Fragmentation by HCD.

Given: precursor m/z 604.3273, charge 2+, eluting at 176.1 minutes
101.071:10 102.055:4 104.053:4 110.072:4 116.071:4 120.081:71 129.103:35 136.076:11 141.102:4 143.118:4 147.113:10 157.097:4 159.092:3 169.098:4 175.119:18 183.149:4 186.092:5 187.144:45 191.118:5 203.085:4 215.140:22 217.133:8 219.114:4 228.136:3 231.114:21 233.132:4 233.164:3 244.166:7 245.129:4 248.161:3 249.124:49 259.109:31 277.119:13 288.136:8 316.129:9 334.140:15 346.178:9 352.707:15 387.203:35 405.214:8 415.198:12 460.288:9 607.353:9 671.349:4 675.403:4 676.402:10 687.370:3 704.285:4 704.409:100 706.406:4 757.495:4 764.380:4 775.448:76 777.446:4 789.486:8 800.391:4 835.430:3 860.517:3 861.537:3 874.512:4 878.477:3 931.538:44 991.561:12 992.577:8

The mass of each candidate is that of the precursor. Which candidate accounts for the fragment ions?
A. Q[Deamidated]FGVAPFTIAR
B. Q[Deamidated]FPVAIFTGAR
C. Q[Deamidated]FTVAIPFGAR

(A)
The number of matched b and y ions is 10 for A, 3 for B and 3 for C.

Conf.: 99%
Fragment annotation:
102.055,a1
120.081,immonium F
129.103,internal-GV-28
141.102,internal-AP-28
157.097,internal-GV
169.098,internal-AP
175.119,y1
187.144,internal-TI-28
215.140,internal-TI
217.133,internal-PF-28
228.136,internal-GVA
245.129,internal-PF
249.124,a2
259.109,b2-18
277.119,b2
316.129,b3-18
334.140,b3
346.178,internal-PFT
352.707,y6^2+
415.198,b4-18
460.288,y4
607.353,y5
704.409,y6
775.448,y7
874.512,y8
931.538,y9